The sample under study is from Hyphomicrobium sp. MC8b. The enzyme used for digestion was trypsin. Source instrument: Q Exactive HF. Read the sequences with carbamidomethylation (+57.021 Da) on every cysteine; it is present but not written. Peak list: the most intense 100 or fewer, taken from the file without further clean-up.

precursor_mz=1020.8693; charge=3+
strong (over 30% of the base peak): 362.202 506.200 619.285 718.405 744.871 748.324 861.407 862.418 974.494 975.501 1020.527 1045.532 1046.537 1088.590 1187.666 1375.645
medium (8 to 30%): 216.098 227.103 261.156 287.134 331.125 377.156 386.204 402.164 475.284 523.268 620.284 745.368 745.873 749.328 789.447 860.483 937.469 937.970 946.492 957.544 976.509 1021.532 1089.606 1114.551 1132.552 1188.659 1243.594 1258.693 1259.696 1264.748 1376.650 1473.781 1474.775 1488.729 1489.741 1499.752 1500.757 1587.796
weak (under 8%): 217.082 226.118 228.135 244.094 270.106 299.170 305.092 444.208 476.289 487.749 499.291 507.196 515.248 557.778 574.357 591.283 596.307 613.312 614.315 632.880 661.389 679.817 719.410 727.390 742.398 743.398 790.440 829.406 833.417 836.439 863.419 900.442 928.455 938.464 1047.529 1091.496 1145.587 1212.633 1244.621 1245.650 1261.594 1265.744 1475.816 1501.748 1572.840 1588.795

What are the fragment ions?
mz,ion
261.156,y2
362.202,y3
475.284,y4
574.357,y5
661.389,y6
718.405,y7
789.447,y8
860.483,y9
1088.590,y11
1187.666,y12
1258.693,y13
1473.781,y15
1572.840,y16
377.156,b3
506.200,b4
619.285,b5
748.324,b6
861.407,b7
974.494,b8
487.749,b8^2
1045.532,b9
523.268,b9^2
1132.552,b10
1261.594,b11
1375.645,b12
1488.729,b13
744.871,b13^2
1587.796,b14
937.469,b17^2
1212.633,y24-H2O^2
1114.551,b10-H2O
557.778,b10-H2O^2
1243.594,b11-H2O
679.817,b12-NH3^2
829.406,b15-NH3^2
928.455,b17-H2O^2
591.283,a5
833.417,a7
946.492,a8
216.098,int SQ
217.082,int SE
228.135,int NI
244.094,int EN
287.134,int SQA
299.170,int QAV
331.125,int SEN
386.204,int VSQA
402.164,int ASEN
444.208,int SENI
476.289,y4 iso1
620.284,b5 iso1
719.410,y7 iso1
745.368,b13^2 iso1
745.873,b13^2 iso2
749.328,b6 iso1
862.418,b7 iso1
863.419,b7 iso2
937.970,b17^2 iso1
938.464,b17^2 iso2
975.501,b8 iso1
976.509,b8 iso2
1046.537,b9 iso1
1188.659,y12 iso1
1259.696,y13 iso1
1376.650,b12 iso1
1474.775,y15 iso1
1489.741,b13 iso1
1588.795,b14 iso1

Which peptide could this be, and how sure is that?
(pyro)-QQHEIELIASENIVSQAVLDAAGSVLTNK (confidence 0.99)